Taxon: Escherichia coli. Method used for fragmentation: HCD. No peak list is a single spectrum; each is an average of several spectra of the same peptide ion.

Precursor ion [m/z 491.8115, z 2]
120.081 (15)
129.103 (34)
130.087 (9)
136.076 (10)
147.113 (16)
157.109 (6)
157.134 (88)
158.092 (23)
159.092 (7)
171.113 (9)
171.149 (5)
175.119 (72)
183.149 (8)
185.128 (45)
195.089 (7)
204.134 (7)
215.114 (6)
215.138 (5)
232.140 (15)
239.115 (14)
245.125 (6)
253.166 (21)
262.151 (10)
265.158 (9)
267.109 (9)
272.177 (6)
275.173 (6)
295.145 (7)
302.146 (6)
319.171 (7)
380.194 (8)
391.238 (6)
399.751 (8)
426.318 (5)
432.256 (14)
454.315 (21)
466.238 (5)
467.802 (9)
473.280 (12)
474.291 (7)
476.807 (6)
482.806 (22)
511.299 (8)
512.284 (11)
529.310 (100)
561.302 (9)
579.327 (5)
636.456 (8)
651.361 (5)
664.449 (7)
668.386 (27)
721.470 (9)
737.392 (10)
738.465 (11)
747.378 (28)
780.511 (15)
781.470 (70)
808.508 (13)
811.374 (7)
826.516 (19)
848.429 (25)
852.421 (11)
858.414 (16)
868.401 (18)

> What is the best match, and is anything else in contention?
1. AILRPIGSR - secure, 99%

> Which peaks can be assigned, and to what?
- 175.12: y1
- 262.15: y2
- 319.17: y3
- 432.26: y4
- 529.31: y5
- 265.16: y5^2+
- 399.75: y7^2+
- 185.13: b2
- 454.32: b4
- 664.45: b6
- 721.47: b7
- 808.51: b8
- 157.11: y1-18
- 158.09: y1-17
- 245.13: y2-17
- 302.15: y3-17
- 511.30: y5-18
- 512.28: y5-17
- 668.39: y6-17
- 781.47: y7-17
- 391.24: y7-17^2+
- 157.13: a2
- 426.32: a4
- 636.46: a6
- 780.51: a8
- 482.81: precursor-18^2+
- 171.11: internal IG

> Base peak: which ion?
The peak at m/z 529.310 comes from y5, that is, the last 5 residues (PIGSR), charge 1+.

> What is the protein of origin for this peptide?
L(+)-tartrate dehydratase subunit alpha (ttdA, P05847), residues 213 to 221.

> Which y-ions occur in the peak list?
y1, y2, y3, y4, y5 and y7.